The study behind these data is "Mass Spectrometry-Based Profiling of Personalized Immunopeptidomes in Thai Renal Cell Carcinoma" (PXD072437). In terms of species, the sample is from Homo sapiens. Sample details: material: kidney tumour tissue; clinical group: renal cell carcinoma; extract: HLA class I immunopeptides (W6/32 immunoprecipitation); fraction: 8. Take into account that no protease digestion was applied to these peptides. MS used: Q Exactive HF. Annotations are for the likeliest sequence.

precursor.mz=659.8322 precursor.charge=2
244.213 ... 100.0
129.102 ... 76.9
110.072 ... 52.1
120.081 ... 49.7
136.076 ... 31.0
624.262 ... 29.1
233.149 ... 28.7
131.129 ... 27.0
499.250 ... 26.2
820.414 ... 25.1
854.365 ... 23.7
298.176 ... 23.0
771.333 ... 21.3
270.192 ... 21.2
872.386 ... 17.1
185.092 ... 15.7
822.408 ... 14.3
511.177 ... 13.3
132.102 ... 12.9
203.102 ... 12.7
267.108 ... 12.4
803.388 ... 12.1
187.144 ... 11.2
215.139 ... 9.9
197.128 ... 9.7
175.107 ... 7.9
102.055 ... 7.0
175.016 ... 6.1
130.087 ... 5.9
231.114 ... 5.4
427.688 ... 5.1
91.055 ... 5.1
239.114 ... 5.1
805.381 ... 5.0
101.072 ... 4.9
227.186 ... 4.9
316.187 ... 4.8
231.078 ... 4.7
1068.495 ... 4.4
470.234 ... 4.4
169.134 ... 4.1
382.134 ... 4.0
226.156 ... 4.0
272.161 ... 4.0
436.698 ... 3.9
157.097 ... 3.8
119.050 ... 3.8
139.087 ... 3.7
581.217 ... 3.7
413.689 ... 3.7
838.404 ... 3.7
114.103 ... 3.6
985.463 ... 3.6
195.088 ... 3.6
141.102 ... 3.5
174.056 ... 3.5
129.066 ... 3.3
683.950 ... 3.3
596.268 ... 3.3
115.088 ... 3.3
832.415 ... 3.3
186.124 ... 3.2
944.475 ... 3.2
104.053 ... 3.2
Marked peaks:
mz,ion
132.102,y1
233.149,y2
267.108,b2
382.134,b3
511.177,b4
624.262,b5
771.333,b6
872.386,b7
436.698,b7 2+
985.463,b8
215.139,y2-H2O
316.187,y3-H2O
854.365,b7-H2O
427.688,b7-H2O 2+
1068.495,b9-H2O
239.114,a2
596.268,a5
102.055,imm E
110.072,imm H
120.081,imm F
Rank 1: HEDELFTLTTL (99%)
Mods: none
Monoisotopic mass: 1317.6452 Da
Explained intensity: 37%
From protein: Galactocerebrosidase (GALC, P54803)
Residues: 459-469
Species: Homo sapiens
Neutral mass: 1317.650 Da
Order taken from the database: H1-E2